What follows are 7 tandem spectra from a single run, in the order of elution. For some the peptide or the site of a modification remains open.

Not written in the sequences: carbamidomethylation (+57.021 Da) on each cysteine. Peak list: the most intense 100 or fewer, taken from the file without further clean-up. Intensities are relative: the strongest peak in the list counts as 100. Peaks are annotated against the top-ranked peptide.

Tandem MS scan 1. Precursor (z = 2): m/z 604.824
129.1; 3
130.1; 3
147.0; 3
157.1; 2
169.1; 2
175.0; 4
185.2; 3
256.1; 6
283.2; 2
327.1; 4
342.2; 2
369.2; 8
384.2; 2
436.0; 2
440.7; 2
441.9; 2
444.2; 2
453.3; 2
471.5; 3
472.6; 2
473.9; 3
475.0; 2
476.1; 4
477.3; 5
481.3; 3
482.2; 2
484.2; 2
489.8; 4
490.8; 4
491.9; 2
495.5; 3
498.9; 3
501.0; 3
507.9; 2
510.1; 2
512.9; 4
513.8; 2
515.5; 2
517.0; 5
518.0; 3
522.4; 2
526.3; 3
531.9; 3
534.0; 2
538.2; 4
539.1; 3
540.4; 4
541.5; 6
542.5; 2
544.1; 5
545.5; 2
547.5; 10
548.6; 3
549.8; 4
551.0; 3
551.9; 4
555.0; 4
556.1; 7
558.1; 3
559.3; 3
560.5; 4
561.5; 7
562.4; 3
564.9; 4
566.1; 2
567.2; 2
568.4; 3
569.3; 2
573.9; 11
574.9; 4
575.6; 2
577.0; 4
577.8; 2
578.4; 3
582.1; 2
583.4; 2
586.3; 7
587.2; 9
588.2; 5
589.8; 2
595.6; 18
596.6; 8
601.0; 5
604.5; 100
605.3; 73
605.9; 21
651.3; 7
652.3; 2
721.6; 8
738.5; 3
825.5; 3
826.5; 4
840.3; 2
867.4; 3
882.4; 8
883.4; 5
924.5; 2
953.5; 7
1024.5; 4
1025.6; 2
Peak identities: y1 = 175.0, y3 = 369.2, y6 = 651.3, y7 = 738.5, y8 = 825.5, y9 = 882.4, y10 = 953.5, y10^2 = 477.3, y11 = 1024.5, y11^2 = 512.9, y12^2 = 561.5, b2 = 185.2, b3 = 256.1, b4 = 327.1, b5 = 384.2, b10 = 840.3, precursor-18^2 = 595.6, y6 M+1 = 652.3, y9 M+1 = 883.4, y11 M+1 = 1025.6
Shortlist:
- SPAAGSSPGKPPR, 99%
PTMs: none | Elemental formula: C51H85N17O17 | Backbone bonds with an ion: 9 of 12 | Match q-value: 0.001 | Residues whose order the peaks leave open: P8-K10

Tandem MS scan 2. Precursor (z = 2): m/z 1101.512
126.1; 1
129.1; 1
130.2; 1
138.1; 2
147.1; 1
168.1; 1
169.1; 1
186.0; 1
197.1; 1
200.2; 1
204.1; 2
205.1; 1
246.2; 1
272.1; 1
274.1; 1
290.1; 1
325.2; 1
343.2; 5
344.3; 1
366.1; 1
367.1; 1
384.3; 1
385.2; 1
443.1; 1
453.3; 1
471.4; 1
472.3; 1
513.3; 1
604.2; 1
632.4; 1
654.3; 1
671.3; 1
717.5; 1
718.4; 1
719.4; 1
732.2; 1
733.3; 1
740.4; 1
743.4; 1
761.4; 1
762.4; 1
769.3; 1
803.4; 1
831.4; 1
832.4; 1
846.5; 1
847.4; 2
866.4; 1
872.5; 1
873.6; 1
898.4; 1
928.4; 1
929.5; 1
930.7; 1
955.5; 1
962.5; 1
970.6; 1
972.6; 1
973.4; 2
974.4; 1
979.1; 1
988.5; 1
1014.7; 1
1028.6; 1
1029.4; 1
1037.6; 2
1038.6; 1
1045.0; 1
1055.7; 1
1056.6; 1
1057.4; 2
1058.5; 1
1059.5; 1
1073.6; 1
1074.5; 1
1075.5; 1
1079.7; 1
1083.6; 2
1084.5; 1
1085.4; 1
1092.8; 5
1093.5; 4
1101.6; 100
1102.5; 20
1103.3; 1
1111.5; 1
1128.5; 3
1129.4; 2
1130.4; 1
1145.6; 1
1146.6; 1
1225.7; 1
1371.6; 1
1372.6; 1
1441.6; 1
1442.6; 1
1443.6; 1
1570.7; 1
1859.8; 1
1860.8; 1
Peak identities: no ion series assigned
Shortlist: no reliable match

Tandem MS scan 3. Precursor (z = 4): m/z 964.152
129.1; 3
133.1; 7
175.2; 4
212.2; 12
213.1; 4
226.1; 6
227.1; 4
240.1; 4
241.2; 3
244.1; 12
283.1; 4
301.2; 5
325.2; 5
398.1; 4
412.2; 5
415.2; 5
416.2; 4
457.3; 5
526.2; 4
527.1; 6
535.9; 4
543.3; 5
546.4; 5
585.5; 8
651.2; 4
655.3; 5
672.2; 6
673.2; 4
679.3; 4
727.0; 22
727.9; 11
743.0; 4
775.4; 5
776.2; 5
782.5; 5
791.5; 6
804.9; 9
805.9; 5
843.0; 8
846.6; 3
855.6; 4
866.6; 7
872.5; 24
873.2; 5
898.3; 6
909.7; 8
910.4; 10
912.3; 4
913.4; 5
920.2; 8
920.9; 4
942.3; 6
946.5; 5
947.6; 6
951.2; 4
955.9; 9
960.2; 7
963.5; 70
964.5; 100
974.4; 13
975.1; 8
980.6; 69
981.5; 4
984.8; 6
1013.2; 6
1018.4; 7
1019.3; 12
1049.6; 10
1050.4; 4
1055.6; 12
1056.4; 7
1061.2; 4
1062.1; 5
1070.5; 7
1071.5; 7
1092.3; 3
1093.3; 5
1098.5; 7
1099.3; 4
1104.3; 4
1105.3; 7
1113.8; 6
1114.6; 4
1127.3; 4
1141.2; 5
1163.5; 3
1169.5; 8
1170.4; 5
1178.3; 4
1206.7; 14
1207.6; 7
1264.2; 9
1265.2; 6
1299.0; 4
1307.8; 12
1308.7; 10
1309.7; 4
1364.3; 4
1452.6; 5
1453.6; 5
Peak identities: y1 = 175.2, y4 = 546.4, y6 = 775.4, y7 = 912.3, y9 = 1070.5, y9^2 = 535.9, y10 = 1169.5, y10^2 = 585.5, y13 = 1452.6, y13^2 = 727.0, y14^2 = 791.5, y15^2 = 855.6, y16^2 = 920.2, y17^2 = 984.8, y19^2 = 1113.8, y21^2 = 1206.7, y21^3 = 804.9, y22^2 = 1264.2, y22^3 = 843.0, y23^2 = 1307.8, y23^3 = 872.5, y24^2 = 1364.3, y26^3 = 980.6, b2 = 244.1, b3 = 301.2, b5 = 543.3, b6 = 672.2, b2-18 = 226.1, b3-18 = 283.1, b4-17 = 398.1, b5-17 = 526.2, b8-17 = 898.3, y10 M+1 = 1170.4, y13 M+1 = 1453.6
Shortlist:
- DQGNQEQDPN(deam)ISN(deam)GEEEEEKEPGEVGTHNDNQER, 20%
- DQGNQEQDPNISNGEEEEEKEPGEVGTHN(deam)DNQER via the M+1 peak, 20%
- DQGNQEQ(deam)DPNISN(deam)GEEEEEKEPGEVGTHNDNQER, 15%
- DQGN(deam)QEQDPNISN(deam)GEEEEEKEPGEVGTHNDNQER, 15%

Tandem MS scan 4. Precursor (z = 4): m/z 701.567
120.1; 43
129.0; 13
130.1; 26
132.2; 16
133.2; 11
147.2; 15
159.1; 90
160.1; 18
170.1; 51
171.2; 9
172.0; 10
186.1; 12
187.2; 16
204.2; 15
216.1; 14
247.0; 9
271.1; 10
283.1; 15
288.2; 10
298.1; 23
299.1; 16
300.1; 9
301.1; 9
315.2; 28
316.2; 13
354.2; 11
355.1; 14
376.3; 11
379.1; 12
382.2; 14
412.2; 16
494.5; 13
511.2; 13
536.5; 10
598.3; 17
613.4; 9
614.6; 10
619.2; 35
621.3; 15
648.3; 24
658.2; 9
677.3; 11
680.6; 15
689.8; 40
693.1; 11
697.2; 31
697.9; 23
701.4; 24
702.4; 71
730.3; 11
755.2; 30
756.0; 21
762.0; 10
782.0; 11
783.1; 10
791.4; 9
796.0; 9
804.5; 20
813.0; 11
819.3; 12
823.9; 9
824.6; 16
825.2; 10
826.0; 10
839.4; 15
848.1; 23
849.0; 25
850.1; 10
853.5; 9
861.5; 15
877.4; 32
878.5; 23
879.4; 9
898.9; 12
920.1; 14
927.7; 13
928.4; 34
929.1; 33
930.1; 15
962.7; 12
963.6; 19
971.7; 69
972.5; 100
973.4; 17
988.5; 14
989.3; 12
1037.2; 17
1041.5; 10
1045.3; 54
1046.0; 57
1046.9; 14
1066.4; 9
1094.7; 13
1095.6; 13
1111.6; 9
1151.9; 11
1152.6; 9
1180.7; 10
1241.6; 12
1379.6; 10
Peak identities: y1 = 147.2, y5 = 677.3, y6 = 791.4, y8 = 1041.5, y10 = 1241.6, y11^2 = 689.8, y16^2 = 971.7, y17^2 = 1045.3, y20^2 = 1180.7, b7 = 861.5, b13^2 = 782.0, b2-18 = 298.1, a2 = 288.2, b5-17 or b10^2 = 598.3, y7 or y15^2 = 928.4, precursor-18^4 = 697.2, Imm-F = 120.1, Imm-W = 159.1
Shortlist:
- WQ(deam)QGNVFSCSVMHEALHNHYTQ(deam)K, 25%
- WQQGNVFSCSVMHEALHN(deam)HYTQK via the M+1 peak, 25%
- WQQ(deam)GNVFSCSVMHEALHNHYTQ(deam)K, 15%
- WQ(deam)QGNVFSCSVMHEALHN(deam)HYTQK, 10%

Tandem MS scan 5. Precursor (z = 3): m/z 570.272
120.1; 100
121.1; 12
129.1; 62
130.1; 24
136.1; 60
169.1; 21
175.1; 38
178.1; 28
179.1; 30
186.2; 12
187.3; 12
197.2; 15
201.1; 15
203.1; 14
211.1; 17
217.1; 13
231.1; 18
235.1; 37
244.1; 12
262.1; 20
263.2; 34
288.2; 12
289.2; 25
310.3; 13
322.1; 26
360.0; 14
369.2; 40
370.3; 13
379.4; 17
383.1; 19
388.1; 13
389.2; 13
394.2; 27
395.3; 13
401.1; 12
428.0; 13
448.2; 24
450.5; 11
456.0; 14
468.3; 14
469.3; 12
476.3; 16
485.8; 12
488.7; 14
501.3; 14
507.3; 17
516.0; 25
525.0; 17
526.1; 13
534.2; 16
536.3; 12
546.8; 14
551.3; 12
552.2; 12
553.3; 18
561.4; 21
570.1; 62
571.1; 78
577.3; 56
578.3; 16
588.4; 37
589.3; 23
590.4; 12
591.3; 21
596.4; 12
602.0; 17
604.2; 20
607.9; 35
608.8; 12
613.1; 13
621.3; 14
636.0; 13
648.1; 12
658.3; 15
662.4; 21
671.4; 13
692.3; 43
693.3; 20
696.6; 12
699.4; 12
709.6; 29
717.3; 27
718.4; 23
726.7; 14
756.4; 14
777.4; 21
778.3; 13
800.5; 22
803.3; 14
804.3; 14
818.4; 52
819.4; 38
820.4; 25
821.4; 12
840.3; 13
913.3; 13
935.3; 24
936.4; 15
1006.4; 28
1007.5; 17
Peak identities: y1 = 175.1, y2 = 288.2, y3 = 448.2, y4 = 577.3, y5 = 692.3, y7 = 935.3, y7^2 = 468.3, y8 = 1006.4, y9^2 = 553.3, y10^2 = 602.0, y11^2 = 658.3, b2 = 263.2, b3 = 394.2, b4 = 507.3, y6-17 = 803.3, a2 = 235.1, Imm-Y = 136.1, y4 M+1 = 578.3, y5 M+1 = 693.3, y7 M+1 = 936.4, y8 M+1 = 1007.5
Shortlist:
- YVMLPVADQDQ(deam)CIR, 99%
PTMs: deamidation on Q11 | Elemental formula: C73H117N19O24S2 | Backbone bonds with an ion: 11 of 13 | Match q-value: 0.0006 | Residues whose order the peaks leave open: Y1-V2, D8-Q9

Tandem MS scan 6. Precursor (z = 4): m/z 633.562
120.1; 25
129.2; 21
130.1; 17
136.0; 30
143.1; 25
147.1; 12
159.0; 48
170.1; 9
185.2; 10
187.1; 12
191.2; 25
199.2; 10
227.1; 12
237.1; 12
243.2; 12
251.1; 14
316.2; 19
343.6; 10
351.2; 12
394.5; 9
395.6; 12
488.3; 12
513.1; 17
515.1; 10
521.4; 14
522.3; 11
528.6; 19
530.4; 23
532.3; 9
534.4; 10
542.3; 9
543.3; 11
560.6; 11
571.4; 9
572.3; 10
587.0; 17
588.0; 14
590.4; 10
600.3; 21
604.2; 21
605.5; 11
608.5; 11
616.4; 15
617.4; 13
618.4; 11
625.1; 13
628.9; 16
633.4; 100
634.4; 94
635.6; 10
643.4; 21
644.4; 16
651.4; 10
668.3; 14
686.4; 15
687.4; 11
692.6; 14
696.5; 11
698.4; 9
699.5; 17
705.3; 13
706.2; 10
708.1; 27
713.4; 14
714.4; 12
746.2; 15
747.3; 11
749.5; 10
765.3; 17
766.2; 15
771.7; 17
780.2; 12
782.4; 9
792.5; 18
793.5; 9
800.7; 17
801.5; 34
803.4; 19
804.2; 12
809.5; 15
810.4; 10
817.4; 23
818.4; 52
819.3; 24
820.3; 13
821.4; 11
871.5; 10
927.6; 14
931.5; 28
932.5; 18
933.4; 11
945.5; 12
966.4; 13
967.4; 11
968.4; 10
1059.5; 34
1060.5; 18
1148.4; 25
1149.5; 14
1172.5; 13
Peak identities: y1 = 147.1, y3 = 351.2, y4 = 488.3, y6 = 746.2, y7 = 817.4, y8 = 945.5, y9 = 1059.5, y9^2 = 530.4, y10 = 1172.5, y10^2 = 587.0, y11^2 = 643.4, y12^2 = 708.1, b6 = 590.4, b7 = 705.3, b8 = 818.4, b9 = 931.5, y1-18 = 129.2, y2-17 = 187.1, a2 = 191.2, b6-18 or y14^3 = 572.3, Imm-F = 120.1, Imm-W = 159.0, b8 M+1 = 819.3, b9 M+1 = 932.5, y9 M+1 = 1060.5
Shortlist:
- SMGGKEDLIWELLNQAQ(deam)EHFGK, 95%
PTMs: deamidation on Q17 | Elemental formula: C112H171N29O36S | Backbone bonds with an ion: 14 of 21 | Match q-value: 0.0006 | Residues whose order the peaks leave open: S1-E6, Q17-E18, F20-G21

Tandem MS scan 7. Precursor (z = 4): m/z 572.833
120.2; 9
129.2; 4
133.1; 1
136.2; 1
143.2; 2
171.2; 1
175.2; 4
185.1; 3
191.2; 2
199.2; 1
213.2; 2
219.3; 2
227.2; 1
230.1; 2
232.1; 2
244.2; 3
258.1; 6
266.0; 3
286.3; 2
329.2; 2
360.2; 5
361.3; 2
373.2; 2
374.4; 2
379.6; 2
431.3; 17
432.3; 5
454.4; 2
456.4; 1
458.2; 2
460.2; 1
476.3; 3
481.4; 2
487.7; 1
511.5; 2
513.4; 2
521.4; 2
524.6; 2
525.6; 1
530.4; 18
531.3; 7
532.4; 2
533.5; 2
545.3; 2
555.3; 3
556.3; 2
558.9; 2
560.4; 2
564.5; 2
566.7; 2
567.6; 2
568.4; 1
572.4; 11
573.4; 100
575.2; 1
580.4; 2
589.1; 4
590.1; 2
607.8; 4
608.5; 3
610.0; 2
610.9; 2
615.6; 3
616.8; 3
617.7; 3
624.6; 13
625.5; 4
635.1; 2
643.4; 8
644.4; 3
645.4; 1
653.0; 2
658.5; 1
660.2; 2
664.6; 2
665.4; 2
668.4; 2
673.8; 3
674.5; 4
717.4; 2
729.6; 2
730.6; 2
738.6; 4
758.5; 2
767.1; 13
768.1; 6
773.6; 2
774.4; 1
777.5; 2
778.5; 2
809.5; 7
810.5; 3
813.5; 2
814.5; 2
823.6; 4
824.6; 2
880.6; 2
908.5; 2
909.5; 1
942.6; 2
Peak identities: y1 = 175.2, y2 = 232.1, y3 = 360.2, y4 = 431.3, y5 = 530.4, y6 = 643.4, y8 = 813.5, y9 = 942.6, b4^2 = 219.3, b7 = 777.5, b11^2 = 589.1, b12^2 = 624.6, b15^2 = 767.1, b16^2 = 823.6, y4 M+1 = 432.3, y5 M+1 = 531.3, y6 M+1 = 644.4
Shortlist:
- LDAHKVLSALQAVQ(deam)GLLVAQGR, 70%
- LDAHKVLSALQ(deam)AVQGLLVAQGR, 20%

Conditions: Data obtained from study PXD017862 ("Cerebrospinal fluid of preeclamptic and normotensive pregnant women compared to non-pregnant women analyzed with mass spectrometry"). The sample is from Homo sapiens. Sample conditions: material: cerebrospinal fluid; clinical group: non-pregnant. The proteins underwent trypsin digestion. Instrument: Orbitrap Fusion Lumos, HCD. MS2 resolution: low (0.5 m/z tolerance).